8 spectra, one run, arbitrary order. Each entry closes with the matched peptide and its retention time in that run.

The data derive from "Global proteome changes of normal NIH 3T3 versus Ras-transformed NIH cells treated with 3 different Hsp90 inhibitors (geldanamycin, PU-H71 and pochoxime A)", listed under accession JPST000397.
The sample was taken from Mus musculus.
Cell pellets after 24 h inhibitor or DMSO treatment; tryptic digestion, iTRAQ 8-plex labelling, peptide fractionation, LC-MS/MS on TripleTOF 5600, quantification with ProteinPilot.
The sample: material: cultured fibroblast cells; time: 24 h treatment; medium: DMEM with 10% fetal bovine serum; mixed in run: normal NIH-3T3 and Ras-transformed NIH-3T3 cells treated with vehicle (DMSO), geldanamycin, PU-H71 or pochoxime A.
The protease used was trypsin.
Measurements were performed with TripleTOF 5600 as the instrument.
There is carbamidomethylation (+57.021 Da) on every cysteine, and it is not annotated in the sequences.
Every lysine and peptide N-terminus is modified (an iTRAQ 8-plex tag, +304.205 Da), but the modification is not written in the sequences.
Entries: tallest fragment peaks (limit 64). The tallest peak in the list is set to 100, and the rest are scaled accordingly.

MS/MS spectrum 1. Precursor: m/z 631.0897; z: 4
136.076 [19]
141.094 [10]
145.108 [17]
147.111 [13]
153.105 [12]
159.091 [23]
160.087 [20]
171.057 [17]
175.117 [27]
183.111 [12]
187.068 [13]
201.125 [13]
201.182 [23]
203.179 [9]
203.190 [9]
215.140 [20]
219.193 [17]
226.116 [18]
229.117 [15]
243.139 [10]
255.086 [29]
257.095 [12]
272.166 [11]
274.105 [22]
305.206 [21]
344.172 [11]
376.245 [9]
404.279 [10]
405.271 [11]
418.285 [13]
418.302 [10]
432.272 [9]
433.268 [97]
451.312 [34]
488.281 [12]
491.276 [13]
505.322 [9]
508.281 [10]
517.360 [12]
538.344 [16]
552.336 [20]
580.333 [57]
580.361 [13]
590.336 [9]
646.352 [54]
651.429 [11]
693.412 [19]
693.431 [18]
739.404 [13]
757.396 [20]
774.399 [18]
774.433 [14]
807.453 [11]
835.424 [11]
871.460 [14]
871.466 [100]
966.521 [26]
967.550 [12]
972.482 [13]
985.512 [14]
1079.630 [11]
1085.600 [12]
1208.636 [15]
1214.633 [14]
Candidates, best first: {"QFLSGELEVELTPQGTLAER": "near certain"}
Interpreted peaks: y1 = 175.117, internal LT = 215.140, internal PQ = 226.116, internal EV = 229.117, internal SGE = 274.105, a1 = 405.271, b1 = 433.268, y4 = 488.281, a2 = 552.336, b2 = 580.333, y6 = 646.352, b3 = 693.431, y7-17 = 757.396, y7 = 774.399, y16^2 = 871.460, y8 = 871.466, b6 = 966.521, y10 = 1085.600, b8 = 1208.636, y11 = 1214.633
Eluted at 44.0 min

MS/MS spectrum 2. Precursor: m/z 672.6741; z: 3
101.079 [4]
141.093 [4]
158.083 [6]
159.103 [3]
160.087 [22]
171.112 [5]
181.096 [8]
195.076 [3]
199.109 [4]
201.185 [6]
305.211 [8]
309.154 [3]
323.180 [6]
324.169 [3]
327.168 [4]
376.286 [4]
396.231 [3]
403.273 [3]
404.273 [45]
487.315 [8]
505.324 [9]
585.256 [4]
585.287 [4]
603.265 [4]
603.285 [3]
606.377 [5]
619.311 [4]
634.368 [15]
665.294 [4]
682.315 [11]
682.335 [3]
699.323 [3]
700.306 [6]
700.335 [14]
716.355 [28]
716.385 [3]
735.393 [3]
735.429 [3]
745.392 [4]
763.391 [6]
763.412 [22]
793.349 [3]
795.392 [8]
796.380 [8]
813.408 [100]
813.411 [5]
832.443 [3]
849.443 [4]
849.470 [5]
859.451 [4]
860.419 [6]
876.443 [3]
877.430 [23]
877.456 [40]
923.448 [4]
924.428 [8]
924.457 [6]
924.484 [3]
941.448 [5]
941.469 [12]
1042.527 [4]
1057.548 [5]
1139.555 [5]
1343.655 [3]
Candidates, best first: {"VTEENPTQPPSREDL": "near certain"}
Interpreted peaks: internal PT-28 = 171.112, internal PT-18 = 181.096, internal PT = 199.109, cleaved tag = 305.211, internal PTQ-18 = 309.154, internal PTQ = 327.168, a1 = 376.286, b1 = 404.273, b2-18 = 487.315, b2 = 505.324, a3 = 606.377, y5 = 619.311, b3 = 634.368, internal PPSRED = 682.315, y6-17 = 699.323, y6 = 716.355, b4-18 = 745.392, b4 = 763.412, y7-18 = 795.392, y7-17 = 796.380, y7 = 813.411, b5-18 = 859.451, b5-17 = 860.419, b13-18^2 = 876.443, b5 = 877.456, y8-18 = 923.448, y8-17 = 924.428, y8 = 941.469, y9 = 1042.527, b7-18 = 1057.548, y10 = 1139.555
Eluted at 23.8 min

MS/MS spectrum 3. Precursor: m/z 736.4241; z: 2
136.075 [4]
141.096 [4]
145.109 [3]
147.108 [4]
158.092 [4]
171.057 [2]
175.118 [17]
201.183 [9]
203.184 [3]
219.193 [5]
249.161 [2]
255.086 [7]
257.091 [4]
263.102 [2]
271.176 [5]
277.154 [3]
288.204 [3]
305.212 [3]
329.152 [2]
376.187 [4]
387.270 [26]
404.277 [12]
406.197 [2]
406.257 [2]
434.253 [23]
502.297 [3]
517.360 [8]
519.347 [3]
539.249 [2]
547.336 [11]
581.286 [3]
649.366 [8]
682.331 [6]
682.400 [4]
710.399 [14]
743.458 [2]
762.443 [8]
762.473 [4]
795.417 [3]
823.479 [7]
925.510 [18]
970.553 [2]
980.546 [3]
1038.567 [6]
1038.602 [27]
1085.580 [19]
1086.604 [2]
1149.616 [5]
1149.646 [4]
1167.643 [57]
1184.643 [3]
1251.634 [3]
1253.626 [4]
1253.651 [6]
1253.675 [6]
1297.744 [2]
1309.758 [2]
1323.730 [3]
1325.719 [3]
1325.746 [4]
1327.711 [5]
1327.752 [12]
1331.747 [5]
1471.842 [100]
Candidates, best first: {"ELYLFDVLR": "near certain"}
Interpreted peaks: imm(Y) = 136.075, y1-17 = 158.092, y1 = 175.118, y2-17 = 271.176, y2 = 288.204, cleaved tag = 305.212, internal LFD = 376.187, y3 = 387.270, a1 = 406.257, b1 = 434.253, y4 = 502.297, a2 = 519.347, internal YLFD = 539.249, b2 = 547.336, y5 = 649.366, a3 = 682.400, b3 = 710.399, y6 = 762.443, b4 = 823.479, y7 = 925.510, b5 = 970.553, y8 = 1038.602, b6 = 1085.580, b7 = 1184.643, b8 = 1297.744, precursor = 1471.842
Eluted at 48.1 min

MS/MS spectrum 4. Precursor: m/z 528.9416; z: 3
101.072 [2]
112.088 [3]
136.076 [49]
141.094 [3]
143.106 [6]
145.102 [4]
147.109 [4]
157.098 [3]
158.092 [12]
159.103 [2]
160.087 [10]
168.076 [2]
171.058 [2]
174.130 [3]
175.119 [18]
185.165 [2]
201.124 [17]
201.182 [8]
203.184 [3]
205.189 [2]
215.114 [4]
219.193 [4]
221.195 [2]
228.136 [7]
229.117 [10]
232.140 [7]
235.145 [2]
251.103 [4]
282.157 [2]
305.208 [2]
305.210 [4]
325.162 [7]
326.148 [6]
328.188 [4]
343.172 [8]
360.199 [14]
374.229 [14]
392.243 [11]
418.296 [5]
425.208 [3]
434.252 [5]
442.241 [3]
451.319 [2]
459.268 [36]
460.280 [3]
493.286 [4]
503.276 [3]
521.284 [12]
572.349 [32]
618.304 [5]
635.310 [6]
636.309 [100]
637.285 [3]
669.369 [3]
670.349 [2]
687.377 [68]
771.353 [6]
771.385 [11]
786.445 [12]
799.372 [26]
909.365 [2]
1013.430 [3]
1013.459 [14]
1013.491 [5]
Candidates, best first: {"SEDYVDIVQGR": "near certain"}
Interpreted peaks: imm(R-17) = 112.088, imm(Y) = 136.076, y1-17 = 158.092, y1 = 175.119, internal DI-28 = 201.124, y2-17 = 215.114, internal VQ = 228.136, internal DI = 229.117, y2 = 232.140, cleaved tag = 305.210, internal VDI = 328.188, y3-17 = 343.172, y3 = 360.199, b1 = 392.243, y4-17 = 442.241, y4 = 459.268, a2 = 493.286, b2-18 = 503.276, b2 = 521.284, y5 = 572.349, b3-18 = 618.304, b3 = 636.309, y6-18 = 669.369, y6-17 = 670.349, y6 = 687.377, a4 = 771.385, y7 = 786.445, b4 = 799.372, b6 = 1013.459
Eluted at 28.8 min

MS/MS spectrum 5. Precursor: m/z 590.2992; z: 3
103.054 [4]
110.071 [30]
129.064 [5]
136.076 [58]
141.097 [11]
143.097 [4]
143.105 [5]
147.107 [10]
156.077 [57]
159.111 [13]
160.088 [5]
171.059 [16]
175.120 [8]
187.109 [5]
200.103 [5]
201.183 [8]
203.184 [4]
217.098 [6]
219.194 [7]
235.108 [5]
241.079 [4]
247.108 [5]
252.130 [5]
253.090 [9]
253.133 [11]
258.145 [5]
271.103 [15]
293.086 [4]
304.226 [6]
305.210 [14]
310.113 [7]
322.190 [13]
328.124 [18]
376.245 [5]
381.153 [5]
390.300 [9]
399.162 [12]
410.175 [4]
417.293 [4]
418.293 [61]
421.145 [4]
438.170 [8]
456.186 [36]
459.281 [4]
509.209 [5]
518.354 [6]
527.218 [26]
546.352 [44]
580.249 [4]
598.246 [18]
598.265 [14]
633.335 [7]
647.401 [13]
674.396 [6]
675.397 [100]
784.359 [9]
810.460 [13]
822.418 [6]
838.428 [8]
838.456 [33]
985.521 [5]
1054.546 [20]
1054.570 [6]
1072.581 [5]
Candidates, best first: {"LQEYFSVAAGAGDH": "near certain"}
Interpreted peaks: imm(H) = 110.071, internal AG = 129.064, imm(Y) = 136.076, y1 = 156.077, internal SV-28 = 159.111, internal SV = 187.109, internal AAG = 200.103, internal FS-18 = 217.098, internal FS = 235.108, y2-18 = 253.090, internal SVA = 258.145, y2 = 271.103, cleaved tag = 305.210, y3-18 = 310.113, y3 = 328.124, y4-18 = 381.153, a1 = 390.300, y4 = 399.162, b1 = 418.293, y5-18 = 438.170, y5 = 456.186, y6-18 = 509.209, a2 = 518.354, y6 = 527.218, b2 = 546.352, y7-18 = 580.249, y7 = 598.265, a3 = 647.401, b3 = 675.397, y9 = 784.359, a4 = 810.460, b4 = 838.456, b5 = 985.521, b6-18 = 1054.546, b6 = 1072.581
Eluted at 41.1 min

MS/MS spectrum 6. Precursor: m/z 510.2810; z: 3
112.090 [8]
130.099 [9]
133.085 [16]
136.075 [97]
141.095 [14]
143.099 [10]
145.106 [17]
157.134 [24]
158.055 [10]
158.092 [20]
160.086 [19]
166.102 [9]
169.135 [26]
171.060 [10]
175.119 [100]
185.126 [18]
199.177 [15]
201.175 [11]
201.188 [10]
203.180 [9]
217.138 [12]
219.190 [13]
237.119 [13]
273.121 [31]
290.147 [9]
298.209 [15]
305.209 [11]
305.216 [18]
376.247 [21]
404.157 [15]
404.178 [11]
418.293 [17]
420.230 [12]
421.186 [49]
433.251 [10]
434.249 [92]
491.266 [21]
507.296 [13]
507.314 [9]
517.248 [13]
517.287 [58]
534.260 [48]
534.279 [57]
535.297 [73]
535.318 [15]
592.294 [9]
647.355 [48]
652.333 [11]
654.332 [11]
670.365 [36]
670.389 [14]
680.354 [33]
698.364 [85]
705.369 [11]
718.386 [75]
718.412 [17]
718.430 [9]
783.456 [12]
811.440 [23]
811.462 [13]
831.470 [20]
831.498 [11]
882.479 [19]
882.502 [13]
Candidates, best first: {"ETYLAILMDR": "near certain"}
Interpreted peaks: imm(Y) = 136.075, internal LA-28 = 157.134, y1-17 = 158.092, y1 = 175.119, internal LA = 185.126, y2-17 = 273.121, y2 = 290.147, internal LAI = 298.209, cleaved tag = 305.209, y3-17 = 404.157, y3 = 421.186, b1 = 434.249, a2 = 507.314, y4-17 = 517.248, b2-18 = 517.287, y4 = 534.279, b2 = 535.297, y5 = 647.355, a3 = 670.365, b3-18 = 680.354, b3 = 698.364, y6 = 718.386, a4 = 783.456, b4 = 811.440, y7 = 831.470, b5 = 882.479
Eluted at 44.9 min

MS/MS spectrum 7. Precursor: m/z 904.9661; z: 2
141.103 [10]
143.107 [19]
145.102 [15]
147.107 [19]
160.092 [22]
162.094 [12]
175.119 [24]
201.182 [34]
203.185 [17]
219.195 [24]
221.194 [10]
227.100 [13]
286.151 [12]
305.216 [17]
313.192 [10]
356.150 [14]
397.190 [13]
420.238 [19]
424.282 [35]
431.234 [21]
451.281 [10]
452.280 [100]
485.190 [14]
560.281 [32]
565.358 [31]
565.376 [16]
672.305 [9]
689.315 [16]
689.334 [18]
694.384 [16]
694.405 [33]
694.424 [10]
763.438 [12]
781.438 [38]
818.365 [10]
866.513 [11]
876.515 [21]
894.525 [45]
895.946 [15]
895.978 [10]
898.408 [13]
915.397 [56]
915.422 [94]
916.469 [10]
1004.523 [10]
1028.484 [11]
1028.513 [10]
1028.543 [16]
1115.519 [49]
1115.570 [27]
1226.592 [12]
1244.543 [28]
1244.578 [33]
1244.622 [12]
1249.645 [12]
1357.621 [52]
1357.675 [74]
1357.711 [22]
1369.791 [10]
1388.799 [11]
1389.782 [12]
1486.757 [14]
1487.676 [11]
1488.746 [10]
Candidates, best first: {"FLESLPEEEQQR": "near certain"}
Interpreted peaks: y1 = 175.119, internal PE = 227.100, y2-17 = 286.151, a1 = 424.282, y3 = 431.234, b1 = 452.280, internal PEEE = 485.190, y4 = 560.281, b2 = 565.358, y5-17 = 672.305, y5 = 689.315, b3 = 694.405, b4-18 = 763.438, b4 = 781.438, y6 = 818.365, b5-18 = 876.515, b5 = 894.525, precursor-18^2 = 895.978, y7-17 = 898.408, y7 = 915.422, y8 = 1028.513, y9 = 1115.519, y10 = 1244.578, b8 = 1249.645, y11 = 1357.675, b10-18 = 1488.746
Eluted at 35.3 min

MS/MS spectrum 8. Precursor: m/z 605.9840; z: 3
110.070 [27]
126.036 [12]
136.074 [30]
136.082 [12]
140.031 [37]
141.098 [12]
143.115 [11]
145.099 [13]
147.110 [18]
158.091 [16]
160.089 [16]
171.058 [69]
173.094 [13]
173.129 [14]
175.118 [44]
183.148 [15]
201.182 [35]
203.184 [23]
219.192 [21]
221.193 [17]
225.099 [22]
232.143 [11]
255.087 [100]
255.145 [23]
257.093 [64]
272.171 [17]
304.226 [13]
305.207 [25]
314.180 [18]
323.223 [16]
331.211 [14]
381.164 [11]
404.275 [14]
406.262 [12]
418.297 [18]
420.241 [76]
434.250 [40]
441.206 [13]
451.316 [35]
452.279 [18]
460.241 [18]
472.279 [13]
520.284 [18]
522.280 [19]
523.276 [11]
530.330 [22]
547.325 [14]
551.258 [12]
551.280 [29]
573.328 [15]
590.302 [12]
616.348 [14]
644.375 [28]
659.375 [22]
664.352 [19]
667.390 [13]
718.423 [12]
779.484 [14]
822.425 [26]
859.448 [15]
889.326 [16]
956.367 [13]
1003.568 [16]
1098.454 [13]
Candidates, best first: {"DMLTQTYELIER": "near certain"}
Interpreted peaks: imm(Y) = 136.074, y1-17 = 158.091, y1 = 175.118, b1 = 420.241, a2 = 523.276, y4 = 530.330, b2 = 551.280, y5 = 659.375, b3 = 664.352, y6 = 822.425
Eluted at 43.0 min